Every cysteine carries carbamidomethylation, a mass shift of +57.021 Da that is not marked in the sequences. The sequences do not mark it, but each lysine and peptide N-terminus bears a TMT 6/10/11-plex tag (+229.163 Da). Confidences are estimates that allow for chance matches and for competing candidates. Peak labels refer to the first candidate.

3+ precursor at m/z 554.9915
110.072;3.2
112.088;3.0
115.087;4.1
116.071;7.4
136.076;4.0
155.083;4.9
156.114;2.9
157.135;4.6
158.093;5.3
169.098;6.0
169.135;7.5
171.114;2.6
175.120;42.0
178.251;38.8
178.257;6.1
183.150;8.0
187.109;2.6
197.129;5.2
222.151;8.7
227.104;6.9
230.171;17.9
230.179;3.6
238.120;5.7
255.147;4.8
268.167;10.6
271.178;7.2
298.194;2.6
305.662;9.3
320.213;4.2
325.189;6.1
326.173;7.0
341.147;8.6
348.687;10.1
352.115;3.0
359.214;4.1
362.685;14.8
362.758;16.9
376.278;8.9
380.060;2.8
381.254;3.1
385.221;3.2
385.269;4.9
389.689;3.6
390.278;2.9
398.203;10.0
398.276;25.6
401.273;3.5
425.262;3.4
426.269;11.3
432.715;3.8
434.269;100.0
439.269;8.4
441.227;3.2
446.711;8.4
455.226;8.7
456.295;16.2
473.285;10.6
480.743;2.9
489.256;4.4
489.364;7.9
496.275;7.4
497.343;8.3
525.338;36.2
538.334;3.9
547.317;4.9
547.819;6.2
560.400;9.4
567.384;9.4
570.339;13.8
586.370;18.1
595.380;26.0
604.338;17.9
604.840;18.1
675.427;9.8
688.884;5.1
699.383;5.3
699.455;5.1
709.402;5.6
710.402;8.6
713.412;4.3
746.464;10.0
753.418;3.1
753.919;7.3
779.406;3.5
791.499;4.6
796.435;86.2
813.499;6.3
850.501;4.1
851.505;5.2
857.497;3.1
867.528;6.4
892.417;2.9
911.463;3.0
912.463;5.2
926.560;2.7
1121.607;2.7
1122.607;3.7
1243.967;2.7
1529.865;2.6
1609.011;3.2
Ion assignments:
* 112.088 = immonium R-NH3
* 158.093 = y1-NH3
* 169.098 = internal PA
* 169.135 = internal VP-CO
* 175.120 = y1
* 197.129 = internal VP
* 222.151 = b2++
* 227.104 = internal PE
* 230.171 = whole tag
* 271.178 = y2-NH3
* 320.213 = b4++
* 326.173 = internal PID
* 341.147 = internal PEN
* 425.262 = b6-H2O++
* 426.269 = b2-NH3
* 434.269 = b6++
* 439.269 = y4-NH3
* 456.295 = y4
* 525.338 = b3-NH3
* 547.317 = b8++
* 547.819 = b8++ iso1
* 570.339 = y5
* 604.338 = b9++
* 604.840 = b9++ iso1
* 688.884 = y12++
* 699.383 = y6
* 779.406 = y7-NH3
* 796.435 = y7
* 850.501 = b6-NH3
* 867.528 = b6
* 911.463 = y8
* 1121.607 = y10
* 1122.607 = y10 iso1
Possible sequences: {"GRVPIDPENPALR": "99%"}
Modified residues: only the fixed ones
Chemical formula: C70[13C]4H124N21[15N]O21
Monoisotopic mass: 1661.9416 Da
Error: +6.7 ppm
Matched intensity: 51%
Bond coverage: 10 of 12
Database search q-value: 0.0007
Protein match: Hydrogenase, Fe-only (Dhaf_4621, B8FXM1)
Neutral mass: 1661.953 Da
Order not shown by the fragments: P10-L12

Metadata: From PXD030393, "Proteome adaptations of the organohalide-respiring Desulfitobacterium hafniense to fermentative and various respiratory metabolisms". Sample origin: Desulfitobacterium hafniense DCB-2. Experimental condition: strain: DCB-2; material: cells; extract: OFF-Gel peptide fraction; fraction: 08. Enzyme used for proteolysis: trypsin. Instrument and fragmentation method: Orbitrap Fusion Lumos, HCD.